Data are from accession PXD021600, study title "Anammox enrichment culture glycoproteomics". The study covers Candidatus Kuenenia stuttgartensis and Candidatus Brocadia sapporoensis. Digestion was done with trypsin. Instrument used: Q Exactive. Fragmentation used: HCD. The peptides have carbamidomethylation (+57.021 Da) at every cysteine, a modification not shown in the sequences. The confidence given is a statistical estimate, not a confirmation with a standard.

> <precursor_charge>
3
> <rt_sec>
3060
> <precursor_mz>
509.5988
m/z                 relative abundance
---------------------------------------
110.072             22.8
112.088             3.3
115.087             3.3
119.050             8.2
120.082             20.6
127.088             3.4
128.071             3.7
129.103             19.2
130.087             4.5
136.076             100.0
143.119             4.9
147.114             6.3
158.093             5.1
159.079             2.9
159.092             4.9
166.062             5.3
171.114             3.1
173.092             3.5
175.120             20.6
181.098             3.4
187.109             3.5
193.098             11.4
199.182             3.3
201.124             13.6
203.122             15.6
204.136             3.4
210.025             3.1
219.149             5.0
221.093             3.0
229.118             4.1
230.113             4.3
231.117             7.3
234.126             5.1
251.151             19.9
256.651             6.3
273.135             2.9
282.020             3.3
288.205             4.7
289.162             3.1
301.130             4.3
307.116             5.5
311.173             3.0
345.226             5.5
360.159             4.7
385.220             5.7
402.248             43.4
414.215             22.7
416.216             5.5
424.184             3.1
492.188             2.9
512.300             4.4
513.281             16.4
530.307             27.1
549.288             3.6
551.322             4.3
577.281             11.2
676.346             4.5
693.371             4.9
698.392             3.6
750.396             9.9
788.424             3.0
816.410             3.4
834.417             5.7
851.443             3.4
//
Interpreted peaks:
y1 175.120
y2 288.205
y3 345.226
y4 402.248
y5 530.307
y6 693.371
y7 750.396
y8 851.443
b2 251.151
b3 414.215
b4 577.281
b5 676.346
b7 834.417
y1-NH3 158.093
y4-NH3 385.220
y5-NH3 513.281
b7-H2O 816.410
a4 549.288
internal GL-CO 143.119
internal TG 159.079
internal GL 171.114
internal GY-CO 193.098
internal VT 201.124
internal GY 221.093
internal HY-CO 273.135
internal HY 301.130
imm. H 110.072
imm. R-NH3 112.088
imm. Y 136.076
Best match: IHYYVTGYQGGLR
Match confidence: 0.99
Runners-up: none
Formula: C71H103N19O19
Calculated mass: 1525.7678 Da
Error: +4.5 ppm
Matched intensity: 67%
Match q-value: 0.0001
Measured neutral mass: 1525.775 Da